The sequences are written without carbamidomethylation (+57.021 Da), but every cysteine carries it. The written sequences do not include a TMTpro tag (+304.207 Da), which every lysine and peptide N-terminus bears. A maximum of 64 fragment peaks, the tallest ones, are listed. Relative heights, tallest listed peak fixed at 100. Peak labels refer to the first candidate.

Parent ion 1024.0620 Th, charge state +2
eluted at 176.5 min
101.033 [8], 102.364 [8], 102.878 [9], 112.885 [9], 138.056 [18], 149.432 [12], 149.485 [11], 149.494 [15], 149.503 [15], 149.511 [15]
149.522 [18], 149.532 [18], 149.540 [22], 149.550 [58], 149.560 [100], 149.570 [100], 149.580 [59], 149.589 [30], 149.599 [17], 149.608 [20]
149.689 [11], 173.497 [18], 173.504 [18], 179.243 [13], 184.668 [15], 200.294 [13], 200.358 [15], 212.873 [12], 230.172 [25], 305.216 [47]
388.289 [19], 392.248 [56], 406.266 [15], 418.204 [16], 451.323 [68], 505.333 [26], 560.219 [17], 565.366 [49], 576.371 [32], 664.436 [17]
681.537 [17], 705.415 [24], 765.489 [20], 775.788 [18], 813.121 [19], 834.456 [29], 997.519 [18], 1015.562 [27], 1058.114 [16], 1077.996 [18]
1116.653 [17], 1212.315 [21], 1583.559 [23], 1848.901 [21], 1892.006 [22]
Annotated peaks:
  451.323 y1
  565.366 y2
  664.436 y3
  765.489 y4
  392.248 b1
  505.333 b2
  576.371 b3
  705.415 b4
  834.456 b5
  997.519 b6
  1015.562 p-NH3 2+
  305.216 tag ion
Sequences that fit:
1) SLAEEYGLDTVNK (99%)
Elemental formula: C78[13C]14H149N17[15N]4O30
Precursor error: -1.7 ppm
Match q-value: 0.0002
Protein match: NEDD8-activating enzyme E1 regulatory subunit (Nae1, Q8VBW6)
Location: 397-409
Species: Mus musculus
Order not shown by the fragments: G7-D9

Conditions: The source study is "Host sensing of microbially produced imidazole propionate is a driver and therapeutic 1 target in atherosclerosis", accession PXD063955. The biological source of the sample is Mus musculus. Protein digestion was performed with trypsin. Run on Orbitrap Fusion, fragmented with HCD.